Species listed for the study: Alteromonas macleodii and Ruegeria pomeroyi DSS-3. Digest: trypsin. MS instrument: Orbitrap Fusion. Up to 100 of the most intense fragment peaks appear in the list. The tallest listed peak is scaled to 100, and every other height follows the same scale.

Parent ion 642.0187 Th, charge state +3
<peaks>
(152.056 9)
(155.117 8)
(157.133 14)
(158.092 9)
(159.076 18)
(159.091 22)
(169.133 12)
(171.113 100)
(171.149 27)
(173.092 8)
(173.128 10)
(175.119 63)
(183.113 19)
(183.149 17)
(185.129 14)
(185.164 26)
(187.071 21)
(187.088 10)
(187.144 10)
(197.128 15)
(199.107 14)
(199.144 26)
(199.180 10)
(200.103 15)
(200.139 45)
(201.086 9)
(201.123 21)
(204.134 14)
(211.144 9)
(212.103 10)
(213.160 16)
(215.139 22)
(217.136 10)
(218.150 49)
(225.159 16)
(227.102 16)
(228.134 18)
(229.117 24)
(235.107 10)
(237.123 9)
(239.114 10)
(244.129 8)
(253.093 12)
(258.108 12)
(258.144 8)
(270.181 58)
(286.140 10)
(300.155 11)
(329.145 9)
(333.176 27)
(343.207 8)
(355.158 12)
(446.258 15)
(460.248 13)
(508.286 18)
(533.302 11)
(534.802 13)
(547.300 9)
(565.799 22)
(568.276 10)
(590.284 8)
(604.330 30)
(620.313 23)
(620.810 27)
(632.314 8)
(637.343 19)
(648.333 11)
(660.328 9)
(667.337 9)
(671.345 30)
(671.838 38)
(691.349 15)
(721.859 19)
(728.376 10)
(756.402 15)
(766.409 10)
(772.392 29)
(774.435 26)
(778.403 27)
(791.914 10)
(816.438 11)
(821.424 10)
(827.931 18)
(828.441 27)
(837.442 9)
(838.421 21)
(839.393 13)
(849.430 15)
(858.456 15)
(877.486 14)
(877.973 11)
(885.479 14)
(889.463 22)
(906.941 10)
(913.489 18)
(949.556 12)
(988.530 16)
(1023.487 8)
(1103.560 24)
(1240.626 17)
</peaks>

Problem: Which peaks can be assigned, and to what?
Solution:
y2: 218.150
y3: 333.176
y4: 446.258
y6: 604.330
y8: 774.435
y9: 889.463
y10: 988.530
y11: 1103.560
y12: 1240.626
y12(2+): 620.810
y14(2+): 721.859
y15(2+): 778.403
y16(2+): 827.931
b2: 171.113
b3: 270.181
y2-H2O: 200.139
y2-NH3: 201.123
int GLS: 258.144
int DGL: 286.140
int ALD: 300.155

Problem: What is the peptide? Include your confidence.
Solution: VAVVLTTHDVDGLSALDAK
Estimated confidence: 99%